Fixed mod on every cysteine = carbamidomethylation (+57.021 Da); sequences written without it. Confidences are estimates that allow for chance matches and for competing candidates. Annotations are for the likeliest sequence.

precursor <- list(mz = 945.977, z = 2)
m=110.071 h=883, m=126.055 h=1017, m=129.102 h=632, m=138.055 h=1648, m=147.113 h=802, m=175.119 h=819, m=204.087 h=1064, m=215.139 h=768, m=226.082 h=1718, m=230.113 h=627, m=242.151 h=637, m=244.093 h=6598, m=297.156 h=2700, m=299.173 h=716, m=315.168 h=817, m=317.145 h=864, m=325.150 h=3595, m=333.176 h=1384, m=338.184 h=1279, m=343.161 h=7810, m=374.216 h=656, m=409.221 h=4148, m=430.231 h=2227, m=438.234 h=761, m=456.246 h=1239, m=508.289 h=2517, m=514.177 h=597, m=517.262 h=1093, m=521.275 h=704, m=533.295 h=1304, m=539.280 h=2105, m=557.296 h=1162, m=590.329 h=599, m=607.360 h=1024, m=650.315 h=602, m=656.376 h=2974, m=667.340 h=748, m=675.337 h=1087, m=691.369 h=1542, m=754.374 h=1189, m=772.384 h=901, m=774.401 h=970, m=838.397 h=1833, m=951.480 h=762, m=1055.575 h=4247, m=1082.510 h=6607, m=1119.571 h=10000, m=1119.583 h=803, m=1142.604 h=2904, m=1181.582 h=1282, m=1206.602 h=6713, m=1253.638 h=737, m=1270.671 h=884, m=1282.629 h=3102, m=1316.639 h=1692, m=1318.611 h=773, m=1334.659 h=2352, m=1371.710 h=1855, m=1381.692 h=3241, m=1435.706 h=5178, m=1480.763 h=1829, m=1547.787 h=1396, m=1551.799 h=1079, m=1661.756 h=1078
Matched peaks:
- 147.11: y1 +K
- 333.18: y3 +GE
- 533.30: y5 +SL
- 838.40: y8 +M(+15.99)SA
- 951.48: y9 +I
- 1119.57: y11 +PA
- 1206.60: y12 +S
- 1334.66: y13 +Q
- 1435.71: y14 +T
- 244.09: b2 +EN
- 343.16: b3 +V
- 456.25: b4 +L
- 557.30: b5 +T
- 772.38: b7 +QS
- 129.10: y1-H2O
- 774.40: y8-CH4SO
- 1055.58: y11-CH4SO
- 1142.60: y12-CH4SO
- 1270.67: y13-CH4SO
- 1316.64: y13-H2O
- 1371.71: y14-CH4SO
- 226.08: b2-H2O
- 325.15: b3-H2O
- 438.23: b4-H2O
- 539.28: b5-H2O
- 667.34: b6-H2O
- 754.37: b7-H2O
- 1381.69: b14-CH4SO
- 1551.80: b16-CH4SO
- 315.17: a3
- 215.14: internal-LT
- 230.11: internal-TQ
- 317.15: internal-TQS
- 430.23: internal-LTQS
Best match: ENVLTQSPAIM(+15.99)SASLGEK (prob. 0.99)
Mods: oxidation on M11; Calculated mass: 1889.9404 Da; Intensity explained: 64%; From protein: Immunoglobulin kappa variable 4-50 (Igkv4-50, A0A0B4J1J0); Location: 23-40; Residues the ladder does not order: E1-N2, P8-A9, M11-A13, S14-L15, G16-E17

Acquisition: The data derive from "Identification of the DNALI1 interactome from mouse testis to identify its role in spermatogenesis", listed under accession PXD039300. Sample from Mus musculus. Conditions of this sample: material: testis; genotype: wild type; treatment: anti-DNALI1 immunoprecipitation; extract: anti-DNALI1 immunoprecipitate; method: Orbitrap Fusion HCD DDA. Enzymatic digestion was performed using trypsin. Fragment peaks have been charge-reduced to 1+ wherever their charge could be determined.